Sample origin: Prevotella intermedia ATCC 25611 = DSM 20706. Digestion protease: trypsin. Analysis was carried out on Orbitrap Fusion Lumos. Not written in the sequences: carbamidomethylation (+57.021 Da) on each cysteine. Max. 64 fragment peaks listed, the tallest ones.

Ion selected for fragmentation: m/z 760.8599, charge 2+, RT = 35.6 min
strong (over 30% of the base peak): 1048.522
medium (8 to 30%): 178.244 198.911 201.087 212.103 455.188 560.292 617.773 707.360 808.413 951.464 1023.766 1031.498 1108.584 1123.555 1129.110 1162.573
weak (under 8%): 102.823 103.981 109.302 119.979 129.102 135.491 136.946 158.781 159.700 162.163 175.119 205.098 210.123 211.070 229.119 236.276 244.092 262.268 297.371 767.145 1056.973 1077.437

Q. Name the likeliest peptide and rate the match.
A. GTAENPE(me)TFFTHR (90%)

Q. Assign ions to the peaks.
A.
y8: 1048.52
y6: 808.41
y8-NH3: 1031.50
y4: 560.29
b3-H2O: 212.10
y7: 951.46
b5-H2O: 455.19
y9: 1162.57
y5: 707.36
int AE: 201.09
y1: 175.12
int EN: 244.09

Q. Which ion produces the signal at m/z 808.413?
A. mz=808.413; ion=y6; description=the last 6 residues (TFFTHR), charge 1+

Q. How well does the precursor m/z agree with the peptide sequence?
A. The m/z calculates to 760.8601, so the error is -0.2 ppm.